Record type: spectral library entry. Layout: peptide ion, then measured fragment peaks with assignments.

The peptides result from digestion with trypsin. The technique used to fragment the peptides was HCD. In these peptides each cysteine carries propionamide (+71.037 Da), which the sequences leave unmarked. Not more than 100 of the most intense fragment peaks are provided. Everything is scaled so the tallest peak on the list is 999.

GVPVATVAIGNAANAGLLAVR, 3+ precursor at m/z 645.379
136.075 = 271
143.117 = 157
146.060 = 61
147.112 = 118
157.060 = 94
157.097 = 74 b2
157.133 = 99
158.092 = 157 y1-NH3
159.092 = 88
169.133 = 313
171.112 = 111
172.071 = 115
175.119 = 390 y1
183.112 = 61
183.149 = 69
185.127 = 87
185.165 = 58
186.087 = 111
187.144 = 468
197.128 = 254
199.180 = 68
201.123 = 344
203.065 = 56
215.139 = 143
218.150 = 83
226.154 = 89 a3
227.175 = 75
228.133 = 84
229.117 = 189
233.164 = 212
243.108 = 127 int. GNA
244.092 = 53
250.119 = 62
254.149 = 160 b3
257.125 = 58 int. NAA
261.159 = 83
268.165 = 204 int. PVA
269.124 = 58
272.160 = 103 int. VAT
274.186 = 113 y2
285.155 = 60 int. IGN
297.119 = 70
325.185 = 89
331.232 = 76
341.217 = 94 int. VAIG
343.159 = 85
343.198 = 62 int. ATVA
345.225 = 299 y3
351.204 = 150
356.190 = 69 int. AIGN
369.215 = 116 int. PVAT
382.205 = 57
424.254 = 57 b5
442.277 = 73
444.317 = 56
447.754 = 290
450.270 = 112
456.291 = 184
458.308 = 411 y4
468.279 = 105 int. PVATV
499.221 = 57
521.309 = 129
539.317 = 453 int. PVATVA
569.371 = 57
571.392 = 138 y5
576.337 = 98
628.413 = 999 y6
634.388 = 84
652.403 = 160
671.445 = 128
691.402 = 73
698.378 = 74
699.451 = 405 y7
709.427 = 96
710.421 = 56
762.393 = 52
772.368 = 59
784.520 = 174
796.462 = 91 y8-NH3
811.500 = 81
813.493 = 924 y8
823.468 = 163
867.497 = 112 y9-NH3
877.453 = 53
884.531 = 494 y9
894.504 = 95
895.496 = 70
926.529 = 162
947.578 = 112
955.578 = 124
1061.639 = 212
1062.614 = 79
1069.608 = 68 y11
1083.471 = 55
1109.600 = 80 y12-NH3
1126.632 = 295 y12
1190.649 = 55
1211.509 = 159
1239.703 = 78
1310.749 = 76 y14
Confidence: very strong

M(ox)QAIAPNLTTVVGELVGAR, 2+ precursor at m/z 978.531
158.416 = 35
158.530 = 27
165.069 = 124
175.118 = 34 y1
195.077 = 25
212.102 = 56 b2-CH4SO
234.145 = 19
238.081 = 29
255.109 = 28
258.090 = 29 b2-H2O
259.074 = 73 b2-NH3
262.086 = 31
276.101 = 491 b2
276.135 = 20
283.139 = 79 b3-CH4SO
285.155 = 40
301.251 = 28
303.176 = 52 y3
313.184 = 31 int. QAI
323.173 = 23
324.226 = 20
325.186 = 35 int. PNL
329.127 = 35 b3-H2O
330.107 = 25 b3-NH3
341.180 = 36
344.193 = 19
345.176 = 28
347.138 = 732 b3
349.136 = 18
362.203 = 29
367.196 = 53
368.191 = 23
379.195 = 33
384.222 = 28 int. QAIA
396.222 = 38 b4-CH4SO
402.243 = 24 y4
412.222 = 30
418.174 = 75
432.231 = 126
450.233 = 29
453.273 = 29
460.221 = 270 b4
461.217 = 41
461.274 = 43
467.262 = 39 b5-CH4SO
486.237 = 32
503.266 = 31 a5
513.251 = 20 b5-H2O
514.232 = 49 b5-NH3
515.327 = 40 y5
531.166 = 20
531.258 = 135 b5
548.176 = 18
595.385 = 25
598.239 = 18
623.374 = 32
626.221 = 20
627.213 = 18
631.376 = 56
643.250 = 24
644.233 = 75
644.357 = 20
661.259 = 33
701.395 = 88 y7
722.438 = 46
729.326 = 20
743.296 = 24
757.322 = 28
760.428 = 31
800.460 = 82 y8
810.396 = 21
811.382 = 19
850.508 = 30
856.390 = 42
873.416 = 25
899.524 = 46 y9
986.585 = 19
1000.575 = 62 y10
1065.605 = 19
1083.638 = 524
1101.623 = 130 y11
1182.700 = 87
1214.698 = 36 y12
1295.787 = 40
1328.752 = 29 y13
1329.734 = 20
1381.767 = 18
1407.772 = 21 y14-H2O
1408.776 = 30 y14-NH3
1410.792 = 27
1416.769 = 17
1425.804 = 999 y14
1452.830 = 20
1478.815 = 18 y15-H2O
1479.836 = 25
1496.843 = 451 y15
1524.859 = 20
1609.928 = 155 y16
1680.943 = 64 y17
1682.972 = 31
Confidence: very strong

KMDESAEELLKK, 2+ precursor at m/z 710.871
101.107 = 29 a1
102.055 = 63 immonium E
104.071 = 33
110.072 = 34
120.081 = 52
122.081 = 117
129.102 = 999 y1-H2O
130.050 = 28
130.086 = 101 y1-NH3
136.076 = 428
143.117 = 45
145.097 = 30
147.113 = 180 y1
150.091 = 75
157.097 = 31
159.076 = 104
167.118 = 42
169.133 = 28
173.092 = 56
173.128 = 37
175.119 = 165
183.149 = 36
187.071 = 91
197.128 = 35
199.180 = 61
201.087 = 42
205.066 = 84
215.120 = 28
215.140 = 50
219.115 = 30
231.043 = 38
242.186 = 39
243.134 = 49
244.092 = 230
249.159 = 419
253.082 = 30
256.093 = 29
257.198 = 30 y2-H2O
260.142 = 34 b2
265.119 = 49
270.108 = 58 int. ESA-H2O
275.173 = 32
275.207 = 178 y2
277.154 = 244
288.118 = 31 int. ESA
301.253 = 32
304.131 = 36
316.097 = 69
334.103 = 38
373.134 = 66
375.168 = 71 b3
388.291 = 64 y3
402.207 = 39
407.155 = 59
431.120 = 31
490.195 = 51
501.374 = 37 y4
508.201 = 36
520.170 = 69
530.264 = 43
555.244 = 58
573.327 = 35
591.242 = 36 b5
599.282 = 35
629.361 = 30
647.316 = 40
662.285 = 34 b6
689.366 = 30
701.862 = 35 precursor-H2O++
702.359 = 56 precursor-NH3++
739.407 = 351
791.329 = 44 b7
803.406 = 590
830.498 = 30 y7
838.472 = 50
839.493 = 52
840.497 = 60
866.335 = 36
883.358 = 52
902.489 = 112
917.534 = 97 y8
920.362 = 68 b8
994.406 = 39
1012.411 = 76
1013.401 = 29
1015.470 = 30
1030.419 = 28
1033.448 = 121 b9
1042.526 = 61
1046.563 = 45 y9
1106.533 = 52
1107.465 = 41
1108.481 = 48
1110.510 = 37
1125.497 = 100
1143.536 = 29
1146.538 = 128 b10
1161.603 = 185 y10
1274.612 = 41 b11
1292.638 = 125 y11
Confidence: very strong

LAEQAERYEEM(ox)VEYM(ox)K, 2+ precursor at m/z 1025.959
147.113 = 262 y1
175.119 = 230
185.128 = 160 b2
216.306 = 177
216.327 = 125
230.081 = 185
230.150 = 365 y2-CH4SO
233.165 = 354
235.074 = 117
260.197 = 137
261.158 = 398
276.138 = 81 y2-H2O
284.124 = 95
287.302 = 84
294.147 = 604 y2
298.081 = 100
364.121 = 83
372.130 = 171
376.154 = 98 int. EM(ox)V
393.213 = 292 y3-CH4SO
397.590 = 85
414.221 = 114
429.681 = 91
442.211 = 140
446.261 = 126
457.215 = 941 y3
485.216 = 162
493.234 = 133
522.258 = 172 y4-CH4SO
533.286 = 150
586.251 = 140 y4
634.341 = 231
654.778 = 93
668.290 = 85 y5-NH3
683.794 = 116 b11++
722.362 = 110
765.862 = 89
776.414 = 353
788.341 = 91
833.416 = 86
879.358 = 107
956.469 = 188
957.476 = 225
961.493 = 244
961.957 = 589
993.956 = 999 precursor-CH4SO++
1007.490 = 154
1021.349 = 112
1070.508 = 288
1071.511 = 309
1088.533 = 139
1089.528 = 162
1090.516 = 266 b9
1122.401 = 248
1129.441 = 211
1169.547 = 114
1189.505 = 106 y9-CH4SO
1193.437 = 157
1219.547 = 288 b10
1226.581 = 256
1227.594 = 300
1245.611 = 109
1263.608 = 105
1264.482 = 192
1302.580 = 121
1342.636 = 134
1343.645 = 275
1356.647 = 171
1366.566 = 99
1367.591 = 105
1373.655 = 111
1388.556 = 142
1437.669 = 209 a12
1465.661 = 136 b12
1468.524 = 95
1502.625 = 377
1503.605 = 223
1530.703 = 383 b13-CH4SO
1566.605 = 498
1567.571 = 209
1590.729 = 137
1594.709 = 485 b13
1665.765 = 131
1693.752 = 171
1731.822 = 111
1757.763 = 230 b14
Confidence: very strong

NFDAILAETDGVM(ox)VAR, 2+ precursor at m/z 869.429
120.081 = 268 immonium F
122.081 = 48
129.102 = 150
130.065 = 48
130.086 = 48
136.076 = 158
143.117 = 75
147.112 = 61
157.134 = 69 int. AI-CO
173.128 = 42
175.086 = 48
175.119 = 381 y1
185.091 = 52
185.128 = 101 int. AI
187.071 = 67 int. DA
199.180 = 158 int. IL-CO
201.086 = 43 int. AE
201.122 = 50
212.103 = 117
217.097 = 63
227.175 = 229 int. IL
228.133 = 59
234.123 = 433 a2
245.093 = 128 b2-NH3
246.156 = 121 y2
256.128 = 59
262.118 = 698 b2
263.127 = 65
298.212 = 179 int. AIL
299.170 = 55
300.155 = 153 int. DAI
305.160 = 61
334.140 = 152 int. FDA
344.121 = 41
345.225 = 67 y3
359.134 = 132 b3-H2O
360.116 = 105 b3-NH3
377.145 = 617 b3
385.173 = 68
401.218 = 48
413.237 = 55 int. DAIL
414.197 = 48
431.154 = 185 b4-NH3
448.182 = 999 b4
468.222 = 71
485.250 = 138
492.258 = 105 y4
515.265 = 51
516.244 = 155
533.271 = 136 a5
544.238 = 133 b5-NH3
548.235 = 54
561.266 = 314 b5
584.351 = 330 y6-CH4SO
615.280 = 60
629.328 = 43
632.302 = 48
648.350 = 314 y6
657.322 = 65 b6-NH3
670.294 = 43
674.357 = 69
685.328 = 48
699.378 = 90 y7-CH4SO
728.360 = 56 b7-NH3
741.339 = 69
745.379 = 43
763.376 = 150 y7
800.426 = 239 y8-CH4SO
825.389 = 222
851.401 = 49
852.388 = 98
854.415 = 60
864.422 = 267 y8
911.456 = 44
929.467 = 313 y9-CH4SO
975.455 = 49 y9-H2O
976.478 = 85
993.465 = 414 y9
1000.504 = 616 y10-CH4SO
1040.487 = 81
1044.555 = 46
1047.516 = 81
1064.503 = 689 y10
1111.527 = 42
1113.589 = 617 y11-CH4SO
1143.616 = 45
1159.577 = 76 y11-H2O
1177.587 = 669 y11
1226.678 = 167 y12-CH4SO
1229.583 = 50
1258.660 = 58
1277.579 = 79
1290.671 = 161 y12
1297.696 = 59
1341.573 = 60
1361.710 = 65 y13
1412.739 = 85 y14-CH4SO
1428.760 = 53
1476.741 = 82 y14
1477.722 = 54
Confidence: very strong